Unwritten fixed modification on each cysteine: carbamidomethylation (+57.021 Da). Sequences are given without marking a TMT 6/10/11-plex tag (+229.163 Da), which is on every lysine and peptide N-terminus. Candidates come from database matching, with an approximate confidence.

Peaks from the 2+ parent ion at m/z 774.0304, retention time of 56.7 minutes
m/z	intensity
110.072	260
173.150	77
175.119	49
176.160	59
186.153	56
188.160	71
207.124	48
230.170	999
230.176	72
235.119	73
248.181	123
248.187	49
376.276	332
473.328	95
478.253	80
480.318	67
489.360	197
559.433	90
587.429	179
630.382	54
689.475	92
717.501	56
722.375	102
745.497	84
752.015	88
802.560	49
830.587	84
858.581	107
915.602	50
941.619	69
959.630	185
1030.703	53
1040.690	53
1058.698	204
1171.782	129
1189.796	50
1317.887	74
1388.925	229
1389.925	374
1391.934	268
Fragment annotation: 376.276 -> y_1 | 489.360 -> y_2 | 689.475 -> y_4 | 802.560 -> y_5 | 587.429 -> b_1 | 745.497 -> b_3 | 858.581 -> b_4 | 959.630 -> b_5 | 480.318 -> b_5++ | 1058.698 -> b_6 | 1171.782 -> b_7 | 941.619 -> b_5-H2O | 1040.690 -> b_6-H2O | 559.433 -> a_1 | 717.501 -> a_3 | 830.587 -> a_4 | 1030.703 -> a_6 | 230.170 -> whole tag
Hits:
- KGTLTVLK [99%]
Modified residues: only the fixed ones | Chemical formula: C63[13C]12H134N13[15N]3O17 | Monoisotopic mass: 1546.0426 Da | Precursor mass error: +2.3 ppm | Explained intensity: 56% | Cleavages seen: 6 of 7 | Protein: LIM domain and actin-binding protein 1 (LIMA1, Q9UHB6) | Taxon: Homo sapiens | Precursor neutral mass: 1546.046 Da

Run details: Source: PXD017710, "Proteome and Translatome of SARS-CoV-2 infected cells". The sample originates from Homo sapiens. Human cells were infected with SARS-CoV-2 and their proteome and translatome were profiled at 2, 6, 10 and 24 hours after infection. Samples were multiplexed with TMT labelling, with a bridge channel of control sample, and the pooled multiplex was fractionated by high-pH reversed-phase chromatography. The sample: run type: fraction series; material: cells; fraction: 8. Enzyme used for proteolysis: trypsin. Data were collected with HCD fragmentation on Q Exactive HF.